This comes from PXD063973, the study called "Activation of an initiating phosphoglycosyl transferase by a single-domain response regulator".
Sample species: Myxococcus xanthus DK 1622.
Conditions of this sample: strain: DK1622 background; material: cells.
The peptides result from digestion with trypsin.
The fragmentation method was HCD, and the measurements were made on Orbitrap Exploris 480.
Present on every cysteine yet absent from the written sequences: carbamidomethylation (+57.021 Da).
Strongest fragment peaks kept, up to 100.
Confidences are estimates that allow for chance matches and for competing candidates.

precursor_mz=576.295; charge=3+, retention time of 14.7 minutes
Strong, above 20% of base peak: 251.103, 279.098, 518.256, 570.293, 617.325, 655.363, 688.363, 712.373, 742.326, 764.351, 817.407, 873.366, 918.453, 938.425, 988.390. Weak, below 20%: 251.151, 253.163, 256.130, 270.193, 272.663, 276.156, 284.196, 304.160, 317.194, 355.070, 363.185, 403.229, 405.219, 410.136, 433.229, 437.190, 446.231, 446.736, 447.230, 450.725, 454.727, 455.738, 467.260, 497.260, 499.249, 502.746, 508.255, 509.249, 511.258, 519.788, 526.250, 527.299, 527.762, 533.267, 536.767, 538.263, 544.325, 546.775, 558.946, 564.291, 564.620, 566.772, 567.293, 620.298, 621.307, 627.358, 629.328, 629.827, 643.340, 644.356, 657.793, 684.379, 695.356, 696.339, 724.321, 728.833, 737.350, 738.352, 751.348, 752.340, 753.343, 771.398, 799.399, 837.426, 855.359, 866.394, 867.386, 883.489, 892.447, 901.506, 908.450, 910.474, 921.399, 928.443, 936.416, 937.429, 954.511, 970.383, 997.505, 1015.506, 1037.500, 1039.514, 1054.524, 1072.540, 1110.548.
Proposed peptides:
- LREGAQGPTEAVDVER 0.99
Share of listed intensity explained: 34% | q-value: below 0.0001 | Protein: ATP-dependent metalloprotease, FtsH family (MXAN_2898, Q1D8B4) | Location: 484-499 | Species: Myxococcus xanthus
Explained peaks:
688.363	y6
712.373	b7
617.325	y5
518.256	y4
817.407	y7
570.293	prec-H2O^3+
918.453	y8
403.229	y3
511.258	b10-H2O^2+
527.299	b5
508.255	y9^2+
446.736	b9-H2O^2+
910.474	b9
1110.548	b11
1015.506	y9
546.775	b11-H2O^2+
447.230	b9-NH3^2+
304.160	y2
455.738	b9^2+
1039.514	b10
684.379	a7
450.725	y8-H2O^2+
499.249	y9-H2O^2+
527.762	y10-H2O^2+
270.193	b2
256.130	int. GPT
405.219	b8^2+
997.505	y9-H2O
799.399	y7-H2O
1054.524	y10-H2O
253.163	b2-NH3
536.767	y10^2+
Probably co-isolated: YDMSEYSEK (2+, m/z 576.23): y2 276.156, b2 279.098, y3 363.185, b3 410.136, y4 526.250, y6 742.326, y7 873.366, y8 988.390